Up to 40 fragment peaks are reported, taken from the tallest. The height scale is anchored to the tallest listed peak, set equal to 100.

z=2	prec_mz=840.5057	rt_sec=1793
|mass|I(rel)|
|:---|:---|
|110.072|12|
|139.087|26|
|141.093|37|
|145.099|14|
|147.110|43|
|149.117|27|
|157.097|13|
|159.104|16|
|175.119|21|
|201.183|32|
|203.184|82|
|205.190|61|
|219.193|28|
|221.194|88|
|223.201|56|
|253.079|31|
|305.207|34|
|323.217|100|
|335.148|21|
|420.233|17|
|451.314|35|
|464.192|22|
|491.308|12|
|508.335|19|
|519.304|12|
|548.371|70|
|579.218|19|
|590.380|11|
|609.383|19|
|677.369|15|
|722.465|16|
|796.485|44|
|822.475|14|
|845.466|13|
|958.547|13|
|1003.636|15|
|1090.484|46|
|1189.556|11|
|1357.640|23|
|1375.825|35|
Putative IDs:
1) (itraq8)-KDEPAILTGK(itraq8) - 0.60
2) K(itraq8)DEPAILTGK(itraq8) - 0.25
These differ only in where the modification sits.
Neutral mass: 1678.997 Da
Annotated peaks, assuming the first:
- 451.314: y1
- 491.308: y2-NH3
- 508.335: y2
- 609.383: y3
- 677.369: b3
- 722.465: y4
- 845.466: b5
- 958.547: b6
- 1003.636: y7

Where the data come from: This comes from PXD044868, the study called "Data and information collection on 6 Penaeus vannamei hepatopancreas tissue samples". The specimen is from Penaeus vannamei. Recorded for this sample: material: hepatopancreas; treatment: white spot syndrome virus infection; time: 12 h post infection. The protease here was trypsin. Which instrument? Q Exactive HF.